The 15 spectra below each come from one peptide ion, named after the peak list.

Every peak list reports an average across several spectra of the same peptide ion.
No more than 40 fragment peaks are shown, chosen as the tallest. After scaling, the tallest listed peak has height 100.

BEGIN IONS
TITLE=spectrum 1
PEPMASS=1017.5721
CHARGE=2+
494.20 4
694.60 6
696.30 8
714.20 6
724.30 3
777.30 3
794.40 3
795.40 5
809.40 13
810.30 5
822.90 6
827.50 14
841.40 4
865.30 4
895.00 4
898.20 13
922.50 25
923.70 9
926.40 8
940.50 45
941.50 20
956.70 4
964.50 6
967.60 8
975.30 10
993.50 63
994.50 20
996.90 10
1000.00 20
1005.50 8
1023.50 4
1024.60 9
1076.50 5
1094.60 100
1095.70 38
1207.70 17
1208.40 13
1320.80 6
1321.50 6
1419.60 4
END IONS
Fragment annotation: 494.20 is y4 | 696.30 is b7-18 | 724.30 is y6 | 809.40 is b8-18 | 810.30 is b8-18 13C | 827.50 is b8 | 922.50 is b9-18 | 926.40 is y8 | 940.50 is b9 | 941.50 is b9 13C | 1005.50 is y9-18 | 1023.50 is y9 | 1076.50 is y10-18 | 1094.60 is y10 | 1095.70 is y10 13C | 1207.70 is y11 | 1320.80 is y12
Putative peptide: SETLLAVLLAPTTETSFLK
Confidence: 90%

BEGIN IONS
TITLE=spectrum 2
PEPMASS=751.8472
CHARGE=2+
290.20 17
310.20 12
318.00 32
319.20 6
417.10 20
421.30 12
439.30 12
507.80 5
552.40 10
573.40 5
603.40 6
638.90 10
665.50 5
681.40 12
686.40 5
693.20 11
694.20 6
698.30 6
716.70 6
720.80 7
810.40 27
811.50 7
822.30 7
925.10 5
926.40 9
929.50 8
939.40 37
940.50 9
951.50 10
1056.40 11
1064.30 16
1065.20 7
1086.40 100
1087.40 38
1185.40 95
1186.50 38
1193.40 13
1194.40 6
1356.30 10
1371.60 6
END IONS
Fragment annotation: 290.20 is a2 | 310.20 is y2 | 318.00 is b2 | 417.10 is b3 | 439.30 is y3 | 552.40 is y4 | 681.40 is y5 | 686.40 is y10(2+) | 693.20 is b5 | 694.20 is b5 13C | 810.40 is y6 | 811.50 is y6 13C | 822.30 is b6 | 939.40 is y7 | 940.50 is y7 13C | 951.50 is b7 | 1064.30 is b8 | 1065.20 is b8 13C | 1086.40 is y8 | 1087.40 is y8 13C | 1185.40 is y9 | 1186.50 is y9 13C | 1193.40 is b9 | 1194.40 is b9 13C | 1356.30 is b10 | 1371.60 is y10
Putative peptide: MWVFEEEIEYK
Confidence: 99%

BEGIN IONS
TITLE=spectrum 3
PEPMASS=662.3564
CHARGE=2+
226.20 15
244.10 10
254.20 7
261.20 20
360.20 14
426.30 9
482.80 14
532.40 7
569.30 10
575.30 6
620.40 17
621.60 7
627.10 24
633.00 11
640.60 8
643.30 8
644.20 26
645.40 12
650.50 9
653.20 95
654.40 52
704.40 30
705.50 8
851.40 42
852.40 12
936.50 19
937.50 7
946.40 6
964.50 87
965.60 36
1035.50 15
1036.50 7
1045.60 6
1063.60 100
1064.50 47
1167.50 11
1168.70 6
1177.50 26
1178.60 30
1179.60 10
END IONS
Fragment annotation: 226.20 is a2 | 244.10 is y2-17 | 254.20 is b2 | 261.20 is y2 | 360.20 is y3 | 426.30 is b7(2+) | 482.80 is b8(2+) | 532.40 is b9(2+) | 575.30 is b5 | 620.40 is y5 | 621.60 is y5 13C | 653.20 is parent-18(2+) | 704.40 is b6 | 705.50 is b6 13C | 851.40 is b7 | 852.40 is b7 13C | 936.50 is a8 | 946.40 is b8-18 | 964.50 is b8 | 965.60 is b8 13C | 1045.60 is b9-18 | 1063.60 is b9 | 1064.50 is b9 13C | 1167.50 is y10 | 1168.70 is y10 13C | 1177.50 is b10
Putative peptide: RPSSFEFIVNK
Confidence: 99%

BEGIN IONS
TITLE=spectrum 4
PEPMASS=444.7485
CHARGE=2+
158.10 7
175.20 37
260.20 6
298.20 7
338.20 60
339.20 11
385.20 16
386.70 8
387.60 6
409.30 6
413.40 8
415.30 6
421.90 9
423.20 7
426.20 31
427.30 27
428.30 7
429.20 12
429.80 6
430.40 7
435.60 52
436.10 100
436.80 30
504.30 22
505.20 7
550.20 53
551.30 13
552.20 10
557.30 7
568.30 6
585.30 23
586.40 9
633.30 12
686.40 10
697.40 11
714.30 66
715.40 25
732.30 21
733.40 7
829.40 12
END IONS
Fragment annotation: 158.10 is y1-17 | 175.20 is y1 | 385.20 is b3 | 436.10 is parent-18(2+) | 504.30 is y4 | 505.20 is y4 13C | 557.30 is a5 | 568.30 is b5-17 | 585.30 is b5 | 586.40 is b5 13C | 633.30 is y5 | 686.40 is a6 | 697.40 is b6-17 | 714.30 is b6 | 715.40 is b6 13C | 732.30 is y6 | 733.40 is y6 13C
Putative peptide: RVESLER
Confidence: 99%

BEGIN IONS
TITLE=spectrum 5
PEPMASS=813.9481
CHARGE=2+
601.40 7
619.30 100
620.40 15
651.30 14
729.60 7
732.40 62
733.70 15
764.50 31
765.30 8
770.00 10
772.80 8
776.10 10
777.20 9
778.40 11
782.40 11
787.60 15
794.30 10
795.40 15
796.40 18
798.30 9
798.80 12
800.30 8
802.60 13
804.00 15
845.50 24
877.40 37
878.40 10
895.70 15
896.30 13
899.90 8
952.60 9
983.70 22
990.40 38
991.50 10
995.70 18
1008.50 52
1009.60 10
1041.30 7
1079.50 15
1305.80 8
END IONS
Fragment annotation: 601.40 is b6-18 | 619.30 is y5 or b6 | 732.40 is y6 | 782.40 is b7 | 845.50 is y7 | 877.40 is b8-18 | 878.40 is b8-18 13C | 1008.50 is y8 | 1009.60 is y8 13C | 1079.50 is y9 | 1305.80 is b12
Putative peptide: LLSYAAYLLPAEFR
Confidence: 90%

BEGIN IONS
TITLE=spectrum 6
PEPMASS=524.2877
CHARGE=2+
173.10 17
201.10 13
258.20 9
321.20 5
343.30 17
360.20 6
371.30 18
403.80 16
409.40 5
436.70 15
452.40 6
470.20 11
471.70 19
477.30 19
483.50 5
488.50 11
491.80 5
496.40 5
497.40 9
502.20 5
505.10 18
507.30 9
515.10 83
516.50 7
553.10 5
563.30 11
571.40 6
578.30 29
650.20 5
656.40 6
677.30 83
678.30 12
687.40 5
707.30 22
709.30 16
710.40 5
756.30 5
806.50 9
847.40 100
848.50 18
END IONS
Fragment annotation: 173.10 is a2 | 201.10 is b2 | 258.20 is b3 | 343.30 is a4 | 371.30 is b4 | 452.40 is b5-18 | 470.20 is b5 | 477.30 is y5 | 515.10 is parent-18(2+) | 571.40 is b6 | 578.30 is y6 | 677.30 is y7 | 678.30 is y7 13C | 847.40 is y9 | 848.50 is y9 13C
Putative peptide: SIGIVTGGTDK
Confidence: 99%

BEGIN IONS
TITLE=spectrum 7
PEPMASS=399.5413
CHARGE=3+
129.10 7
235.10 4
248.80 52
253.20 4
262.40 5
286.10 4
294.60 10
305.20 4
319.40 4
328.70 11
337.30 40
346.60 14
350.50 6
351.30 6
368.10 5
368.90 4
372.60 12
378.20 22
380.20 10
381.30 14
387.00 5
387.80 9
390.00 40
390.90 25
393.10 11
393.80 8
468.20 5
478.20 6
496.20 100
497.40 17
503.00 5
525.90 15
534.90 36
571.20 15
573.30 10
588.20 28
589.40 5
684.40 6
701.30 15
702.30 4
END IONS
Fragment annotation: 129.10 is y1-18 | 248.80 is y4(2+) | 294.60 is b6(2+) | 305.20 is y5(2+) | 468.20 is b9(2+) | 478.20 is y4-18 | 496.20 is y4 | 497.40 is y4 13C | 525.90 is b10(2+) or y10-18(2+) | 534.90 is y10(2+) | 588.20 is b6 | 701.30 is b7 | 702.30 is b7 13C
Putative peptide: KPTM[Oxidation]GGIPHDK
Confidence: 99%

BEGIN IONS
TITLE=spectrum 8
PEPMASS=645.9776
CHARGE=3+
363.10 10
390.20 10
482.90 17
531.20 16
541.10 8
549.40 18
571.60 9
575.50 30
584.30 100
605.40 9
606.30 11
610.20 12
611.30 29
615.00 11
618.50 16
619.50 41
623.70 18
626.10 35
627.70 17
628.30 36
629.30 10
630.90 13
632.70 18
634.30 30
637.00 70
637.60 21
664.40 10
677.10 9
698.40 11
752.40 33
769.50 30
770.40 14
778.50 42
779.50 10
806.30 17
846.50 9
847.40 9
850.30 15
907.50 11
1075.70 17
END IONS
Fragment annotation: 363.10 is y3 | 549.40 is y5 | 575.50 is y10-18(2+) | 584.30 is y10(2+) or b5 | 637.00 is b11(2+) | 664.40 is y6 | 677.10 is y12(2+) | 698.40 is b6 | 752.40 is b7-17 | 769.50 is b7 | 770.40 is b7 13C | 778.50 is y7 | 779.50 is y7 13C | 806.30 is y14(2+) | 907.50 is y8
Putative peptide: ILVEENAPYENDSVSEK
Confidence: 99%

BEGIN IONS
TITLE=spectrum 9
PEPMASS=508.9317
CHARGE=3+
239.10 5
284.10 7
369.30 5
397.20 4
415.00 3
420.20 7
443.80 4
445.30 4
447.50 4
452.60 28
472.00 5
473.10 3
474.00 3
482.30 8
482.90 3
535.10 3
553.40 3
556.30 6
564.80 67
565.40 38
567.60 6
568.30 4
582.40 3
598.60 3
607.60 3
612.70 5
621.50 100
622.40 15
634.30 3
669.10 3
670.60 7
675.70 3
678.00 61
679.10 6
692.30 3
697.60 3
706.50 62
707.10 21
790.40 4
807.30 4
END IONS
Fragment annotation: 284.10 is b3 | 397.20 is b4 | 420.20 is y3 | 452.60 is y12(3+) | 535.10 is y4 | 553.40 is b11(2+) | 564.80 is y10(2+) | 621.50 is y11(2+) | 634.30 is y5 | 678.00 is y12(2+) | 706.50 is y13(2+)
Putative peptide: LGLIDANGHVDWSK
Confidence: 99%

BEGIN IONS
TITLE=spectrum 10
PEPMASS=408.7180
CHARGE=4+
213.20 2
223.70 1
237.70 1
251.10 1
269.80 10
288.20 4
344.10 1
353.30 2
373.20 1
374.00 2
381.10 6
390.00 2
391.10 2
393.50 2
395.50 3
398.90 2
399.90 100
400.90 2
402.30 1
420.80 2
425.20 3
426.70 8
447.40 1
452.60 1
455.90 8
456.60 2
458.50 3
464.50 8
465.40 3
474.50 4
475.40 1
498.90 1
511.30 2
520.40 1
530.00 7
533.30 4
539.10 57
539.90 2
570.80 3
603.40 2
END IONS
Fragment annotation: 213.20 is y3(2+) | 269.80 is y4(2+) | 288.20 is y2 | 425.20 is y3 | 455.90 is y7(2+) | 570.80 is y9(2+)
Putative peptide: QLLHTENEELHIR
Confidence: 99%

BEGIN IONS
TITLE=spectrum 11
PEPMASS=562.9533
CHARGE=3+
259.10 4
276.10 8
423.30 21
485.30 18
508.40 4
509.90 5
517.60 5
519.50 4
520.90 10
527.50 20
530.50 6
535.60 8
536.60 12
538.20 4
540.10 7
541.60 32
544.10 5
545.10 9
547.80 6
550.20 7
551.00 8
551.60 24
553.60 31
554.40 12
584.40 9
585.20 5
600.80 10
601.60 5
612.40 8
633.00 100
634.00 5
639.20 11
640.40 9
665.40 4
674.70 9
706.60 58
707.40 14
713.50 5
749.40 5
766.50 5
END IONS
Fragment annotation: 259.10 is b2-17 | 276.10 is b2 | 423.30 is b3 | 538.20 is b9(2+) | 584.40 is y10(2+) | 612.40 is y5 | 633.00 is y11(2+) | 706.60 is y12(2+) | 749.40 is y6
Putative peptide: M[Oxidation]QFPSM[Oxidation]ALHPQIVR
Confidence: 90%

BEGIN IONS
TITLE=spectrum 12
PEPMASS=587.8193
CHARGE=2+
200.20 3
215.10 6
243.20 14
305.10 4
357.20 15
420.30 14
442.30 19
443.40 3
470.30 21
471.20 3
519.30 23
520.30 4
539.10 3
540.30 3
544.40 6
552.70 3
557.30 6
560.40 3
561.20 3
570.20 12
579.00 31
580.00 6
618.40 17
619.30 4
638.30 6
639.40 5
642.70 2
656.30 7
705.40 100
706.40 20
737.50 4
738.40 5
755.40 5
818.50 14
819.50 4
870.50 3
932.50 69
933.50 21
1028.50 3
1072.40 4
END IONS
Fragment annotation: 215.10 is a2 | 243.20 is b2 | 305.10 is y3 | 357.20 is b3 | 420.30 is y4 | 442.30 is a4 | 470.30 is b4 | 471.20 is b4 13C | 519.30 is y5 | 520.30 is y5 13C | 540.30 is b5-17 | 557.30 is b5 | 579.00 is parent-18(2+) | 618.40 is y6 | 619.30 is y6 13C | 638.30 is b6-18 | 656.30 is b6 | 705.40 is y7 | 706.40 is y7 13C | 737.50 is b7-18 | 738.40 is b7-17 | 755.40 is b7 | 818.50 is y8 | 819.50 is y8 13C | 870.50 is b8 | 932.50 is y9 | 933.50 is y9 13C | 1028.50 is b10
Putative peptide: LENISVVDASK
Confidence: 99%

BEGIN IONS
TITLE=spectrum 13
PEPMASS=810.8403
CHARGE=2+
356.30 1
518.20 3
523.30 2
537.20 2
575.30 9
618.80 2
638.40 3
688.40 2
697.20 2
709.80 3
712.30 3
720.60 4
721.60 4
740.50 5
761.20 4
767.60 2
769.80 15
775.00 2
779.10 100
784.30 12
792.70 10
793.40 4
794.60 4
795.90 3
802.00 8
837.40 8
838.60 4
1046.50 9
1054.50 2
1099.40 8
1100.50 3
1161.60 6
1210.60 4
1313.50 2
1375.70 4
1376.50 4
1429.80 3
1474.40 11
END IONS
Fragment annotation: 575.30 is b5 | 784.30 is y6 | 802.00 is parent-18(2+) | 837.40 is b7 | 838.60 is b7 13C | 1046.50 is y8 | 1099.40 is b9 | 1100.50 is b9 13C | 1161.60 is y9 | 1210.60 is b10-18 | 1375.70 is b11 | 1376.50 is b11 13C | 1474.40 is b12
Putative peptide: KDSEDFDM[Oxidation]DEFVK
Confidence: 99%

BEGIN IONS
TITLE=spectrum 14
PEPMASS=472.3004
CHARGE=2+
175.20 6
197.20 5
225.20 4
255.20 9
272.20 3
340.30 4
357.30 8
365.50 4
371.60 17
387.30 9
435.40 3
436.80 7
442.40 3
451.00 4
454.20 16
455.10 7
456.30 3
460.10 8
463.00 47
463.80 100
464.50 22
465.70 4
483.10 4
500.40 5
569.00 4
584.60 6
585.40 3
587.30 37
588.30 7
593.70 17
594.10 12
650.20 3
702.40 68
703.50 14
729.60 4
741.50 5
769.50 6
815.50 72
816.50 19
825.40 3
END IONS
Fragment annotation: 175.20 is y1 | 225.20 is b2-17 | 340.30 is b3-17 | 357.30 is b3 | 387.30 is y3 | 463.00 is parent-18(2+) | 500.40 is y4 | 587.30 is y5 | 588.30 is y5 13C | 702.40 is y6 | 703.50 is y6 13C | 741.50 is a7 | 769.50 is b7 | 815.50 is y7 | 816.50 is y7 13C
Putative peptide: KLDSLIVR
Confidence: 99%

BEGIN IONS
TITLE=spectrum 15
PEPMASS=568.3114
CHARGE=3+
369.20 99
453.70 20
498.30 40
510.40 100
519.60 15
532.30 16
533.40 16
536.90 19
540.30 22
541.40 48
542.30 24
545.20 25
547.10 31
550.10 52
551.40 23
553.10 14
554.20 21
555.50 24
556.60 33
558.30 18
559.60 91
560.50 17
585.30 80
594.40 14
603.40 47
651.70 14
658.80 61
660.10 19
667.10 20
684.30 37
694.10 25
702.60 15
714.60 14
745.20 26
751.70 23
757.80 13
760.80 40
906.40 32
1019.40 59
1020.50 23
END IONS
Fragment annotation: 369.20 is y3 | 453.70 is b8(2+) | 498.30 is y4 | 510.40 is b9(2+) | 559.60 is b10(2+) | 585.30 is y5 | 594.40 is b11-18(2+) | 603.40 is b11(2+) | 658.80 is b12-18(2+) | 684.30 is y6 | 906.40 is b8 | 1019.40 is b9 | 1020.50 is b9 13C
Putative peptide: M[Oxidation]LLGQYIALVSEPPR
Confidence: 90%

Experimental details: The sample under study is from Schizosaccharomyces pombe. The spectra were recorded with CID fragmentation. The fragment scans are low resolution (about ±0.5 m/z).